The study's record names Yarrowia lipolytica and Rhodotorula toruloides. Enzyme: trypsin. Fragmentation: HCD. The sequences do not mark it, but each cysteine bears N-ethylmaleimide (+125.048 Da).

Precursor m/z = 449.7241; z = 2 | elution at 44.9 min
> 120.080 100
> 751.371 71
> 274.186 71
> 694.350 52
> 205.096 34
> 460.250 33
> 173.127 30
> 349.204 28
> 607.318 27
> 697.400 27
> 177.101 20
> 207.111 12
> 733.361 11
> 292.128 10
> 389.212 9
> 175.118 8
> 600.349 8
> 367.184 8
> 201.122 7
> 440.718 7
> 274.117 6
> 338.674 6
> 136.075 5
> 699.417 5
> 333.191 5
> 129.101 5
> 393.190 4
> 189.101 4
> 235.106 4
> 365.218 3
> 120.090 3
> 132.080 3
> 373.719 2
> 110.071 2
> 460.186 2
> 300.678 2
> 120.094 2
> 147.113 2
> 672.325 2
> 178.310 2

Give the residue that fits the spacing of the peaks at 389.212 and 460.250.
Gap: 71.038 | Match: alanine (A) | Residue mass: 71.037

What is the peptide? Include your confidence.
FGSFADVR
Confidence in the match: 0.99

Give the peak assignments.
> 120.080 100 immonium F
> 751.371 71 y7
> 274.186 71 y2
> 694.350 52 y6
> 205.096 34 b2
> 460.250 33 y4
> 173.127 30 n/a
> 349.204 28 n/a
> 607.318 27 y5
> 697.400 27 n/a
> 177.101 20 a2
> 207.111 12 SF-CO internal
> 733.361 11 y7-H2O
> 292.128 10 b3
> 389.212 9 y3
> 175.118 8 y1
> 600.349 8 n/a
> 367.184 8 y7-H2O^2
> 201.122 7 n/a
> 440.718 7 prec-H2O^2
> 274.117 6 b3-H2O
> 338.674 6 y6-H2O^2
> 136.075 5 n/a
> 699.417 5 n/a
> 333.191 5 n/a
> 129.101 5 n/a
> 393.190 4 n/a
> 189.101 4 n/a
> 235.106 4 SF internal
> 365.218 3 n/a
> 120.090 3 n/a
> 132.080 3 n/a
> 373.719 2 n/a
> 110.071 2 n/a
> 460.186 2 n/a
> 300.678 2 n/a
> 120.094 2 n/a
> 147.113 2 n/a
> 672.325 2 n/a
> 178.310 2 n/a

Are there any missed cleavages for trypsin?
It has none.

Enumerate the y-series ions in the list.
y1, y2, y3, y4, y5, y6 and y7.

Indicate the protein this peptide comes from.
Phospholipase (AAT19DRAFT_16814, A0A2T0A4I3, Rhodotorula toruloides), residues 57 to 64; number of other genes with the same peptide: 1.